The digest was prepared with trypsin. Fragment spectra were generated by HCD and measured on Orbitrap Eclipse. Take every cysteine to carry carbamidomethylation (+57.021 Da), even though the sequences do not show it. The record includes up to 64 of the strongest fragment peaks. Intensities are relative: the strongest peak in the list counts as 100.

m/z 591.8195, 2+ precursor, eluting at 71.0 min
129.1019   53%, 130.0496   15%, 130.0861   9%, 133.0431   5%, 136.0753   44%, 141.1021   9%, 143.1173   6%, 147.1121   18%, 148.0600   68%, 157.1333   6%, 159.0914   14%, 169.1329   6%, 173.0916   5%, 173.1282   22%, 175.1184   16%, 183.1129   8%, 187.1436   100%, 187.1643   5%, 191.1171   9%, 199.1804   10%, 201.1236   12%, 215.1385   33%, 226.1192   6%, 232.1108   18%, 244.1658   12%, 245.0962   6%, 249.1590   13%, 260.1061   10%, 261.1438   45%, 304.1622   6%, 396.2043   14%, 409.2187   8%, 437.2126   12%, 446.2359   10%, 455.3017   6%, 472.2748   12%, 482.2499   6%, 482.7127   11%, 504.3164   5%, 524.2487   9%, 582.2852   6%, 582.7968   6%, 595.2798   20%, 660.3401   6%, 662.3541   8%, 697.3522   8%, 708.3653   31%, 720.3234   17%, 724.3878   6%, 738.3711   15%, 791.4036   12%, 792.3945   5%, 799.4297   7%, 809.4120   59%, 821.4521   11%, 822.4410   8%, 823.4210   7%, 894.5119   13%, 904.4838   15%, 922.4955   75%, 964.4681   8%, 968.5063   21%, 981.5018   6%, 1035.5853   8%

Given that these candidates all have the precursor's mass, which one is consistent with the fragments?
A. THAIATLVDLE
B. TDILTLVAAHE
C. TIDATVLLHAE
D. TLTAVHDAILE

D = TLTAVHDAILE. How many b and y ions does each candidate match? 4 for A, 2 for B, 4 for C and 9 for D.

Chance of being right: 99%
Fragment assignments: 130.0496 [y1-H2O], 148.0600 [y1], 173.0916 [TA internal], 187.1436 [a2], 215.1385 [b2], 261.1438 [y2], 396.2043 [b8-H2O^2+], 409.2187 [TAVH internal], 437.2126 [HDAI internal], 697.3522 [y6], 738.3711 [b7], 791.4036 [b8-H2O], 809.4120 [b8], 904.4838 [b9-H2O], 922.4955 [b9], 968.5063 [y9], 1035.5853 [b10]